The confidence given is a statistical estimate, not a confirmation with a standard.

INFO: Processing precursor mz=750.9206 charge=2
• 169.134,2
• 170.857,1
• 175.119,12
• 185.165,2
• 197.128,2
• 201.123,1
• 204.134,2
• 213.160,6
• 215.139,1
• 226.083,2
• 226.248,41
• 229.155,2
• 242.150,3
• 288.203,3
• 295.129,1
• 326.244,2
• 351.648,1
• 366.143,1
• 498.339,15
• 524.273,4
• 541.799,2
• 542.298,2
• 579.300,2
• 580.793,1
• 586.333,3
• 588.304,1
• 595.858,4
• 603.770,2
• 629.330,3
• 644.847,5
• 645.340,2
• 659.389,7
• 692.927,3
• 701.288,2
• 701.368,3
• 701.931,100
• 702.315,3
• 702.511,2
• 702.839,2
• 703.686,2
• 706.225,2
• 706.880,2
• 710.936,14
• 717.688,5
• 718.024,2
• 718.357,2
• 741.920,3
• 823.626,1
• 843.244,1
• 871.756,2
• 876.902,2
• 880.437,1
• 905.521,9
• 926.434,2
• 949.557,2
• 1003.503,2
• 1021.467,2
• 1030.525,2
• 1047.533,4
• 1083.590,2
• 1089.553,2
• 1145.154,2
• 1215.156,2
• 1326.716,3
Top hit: LVIQPERS(ph)PLLR [confident]
Formula: C64H114N19O20P
Calculated mass: 1499.8225 Da
Explained intensity: 56%
Measured neutral mass: 1499.827 Da
Order taken from the database: L1-V2, P5-S8, P9-L10
Assignments: y1 at 175.119, y2 at 288.203, y4 at 498.339, y8 at 1047.533, y8(2+) at 524.273, y9(2+) at 588.304, y10(2+) at 644.847, b2 at 213.160, b3 at 326.244, b8 at 1003.503, b11 at 1326.716, y8-98 at 949.557, y8-17 at 1030.525, y9-18(2+) at 579.300, y10-98(2+) at 595.858, b8-98 at 905.521, a2 at 185.165, parent-98(2+) at 701.931, parent-18(2+) at 741.920, internal-IQ at 242.150

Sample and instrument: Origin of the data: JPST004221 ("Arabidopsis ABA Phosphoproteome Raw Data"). The sample was taken from Arabidopsis thaliana. Digestion protease: trypsin. The spectra come from Q Exactive, and fragmentation was by HCD.